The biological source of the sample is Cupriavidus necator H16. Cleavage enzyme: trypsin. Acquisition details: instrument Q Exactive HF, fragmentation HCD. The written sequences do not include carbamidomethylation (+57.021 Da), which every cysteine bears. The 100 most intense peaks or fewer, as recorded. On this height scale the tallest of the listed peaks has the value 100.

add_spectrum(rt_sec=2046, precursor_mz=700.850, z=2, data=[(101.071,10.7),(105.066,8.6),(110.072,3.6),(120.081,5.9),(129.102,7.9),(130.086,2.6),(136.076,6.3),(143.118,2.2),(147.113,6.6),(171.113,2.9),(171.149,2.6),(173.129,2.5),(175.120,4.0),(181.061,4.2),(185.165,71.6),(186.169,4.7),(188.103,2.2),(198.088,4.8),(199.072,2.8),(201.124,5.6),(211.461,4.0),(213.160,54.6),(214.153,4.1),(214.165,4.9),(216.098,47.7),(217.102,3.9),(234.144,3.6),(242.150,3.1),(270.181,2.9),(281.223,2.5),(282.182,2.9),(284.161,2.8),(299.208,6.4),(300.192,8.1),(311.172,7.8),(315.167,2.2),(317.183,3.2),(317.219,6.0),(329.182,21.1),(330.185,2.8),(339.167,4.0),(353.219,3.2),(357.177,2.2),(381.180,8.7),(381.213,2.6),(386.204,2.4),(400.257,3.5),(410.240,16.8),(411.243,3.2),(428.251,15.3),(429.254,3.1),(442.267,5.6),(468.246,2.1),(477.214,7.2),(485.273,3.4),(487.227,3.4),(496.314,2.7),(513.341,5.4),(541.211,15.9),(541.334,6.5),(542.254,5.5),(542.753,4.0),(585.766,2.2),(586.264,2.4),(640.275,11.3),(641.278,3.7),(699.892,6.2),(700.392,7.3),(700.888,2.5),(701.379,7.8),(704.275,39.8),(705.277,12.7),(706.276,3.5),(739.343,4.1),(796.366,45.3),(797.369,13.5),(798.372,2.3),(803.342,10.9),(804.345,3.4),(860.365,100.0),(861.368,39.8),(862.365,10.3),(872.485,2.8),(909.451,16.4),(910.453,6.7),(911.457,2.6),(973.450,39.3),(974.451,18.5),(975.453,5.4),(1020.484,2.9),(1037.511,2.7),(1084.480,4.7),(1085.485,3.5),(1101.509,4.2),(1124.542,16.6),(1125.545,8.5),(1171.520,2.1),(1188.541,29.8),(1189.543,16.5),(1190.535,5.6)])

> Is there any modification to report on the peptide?
Yes. Modification(s): oxidation on M10.

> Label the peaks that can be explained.
147.11 y(1), 234.14 y(2), 381.18 y(3), 541.21 y(4), 704.28 y(5), 803.34 y(6), 860.37 y(7), 973.45 y(8), 487.23 y(8)++, 1101.51 y(9), 1188.54 y(10), 213.16 b(2), 300.19 b(3), 428.25 b(4), 541.33 b(5), 129.10 y(1)-H2O, 130.09 y(1)-NH3, 317.18 y(3)-CH4SO, 477.21 y(4)-CH4SO, 640.28 y(5)-CH4SO, 739.34 y(6)-CH4SO, 796.37 y(7)-CH4SO, 909.45 y(8)-CH4SO, 1037.51 y(9)-CH4SO, 1084.48 y(9)-NH3, 542.25 y(9)-H2O++, 1124.54 y(10)-CH4SO, 1171.52 y(10)-NH3, 585.77 y(10)-H2O++, 586.26 y(10)-NH3++, 282.18 b(3)-H2O, 410.24 b(4)-H2O, 185.17 a(2), 400.26 a(4), 513.34 a(5), 143.12 internal-IG-CO, 171.11 internal-IG, 173.13 internal-LS-CO, 188.10 internal-SQ-CO, 198.09 internal-SQ-H2O, 201.12 internal-LS, 214.15 internal-QI-CO, 216.10 internal-SQ, 242.15 internal-QI, 270.18 internal-IGV, 311.17 internal-LSQ-H2O, 329.18 internal-LSQ, 386.20 internal-SQIG, 442.27 internal-LSQI, 101.07 immonium Q, 136.08 immonium Y, 186.17 a(2) isotope, 214.17 b(2) isotope, 217.10 internal-SQ isotope, 330.19 internal-LSQ isotope, 411.24 b(4)-H2O isotope, 429.25 b(4) isotope, 542.75 y(9)-H2O++ isotope, 641.28 y(5)-CH4SO isotope, 705.28 y(5) isotope, 706.28 y(5) 2nd isotope, 797.37 y(7)-CH4SO isotope, 798.37 y(7)-CH4SO 2nd isotope, 804.35 y(6) isotope, 861.37 y(7) isotope, 862.37 y(7) 2nd isotope, 910.45 y(8)-CH4SO isotope, 911.46 y(8)-CH4SO 2nd isotope, 974.45 y(8) isotope, 975.45 y(8) 2nd isotope, 1085.49 y(9)-NH3 isotope, 1125.55 y(10)-CH4SO isotope, 1189.54 y(10) isotope

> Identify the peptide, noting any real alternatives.
VLSQIGVYCM(ox)SK
Probability correct: 99%

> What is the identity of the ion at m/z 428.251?
m/z 428.251 is due to b(4), that is, the first 4 residues (VLSQ), charge 1+.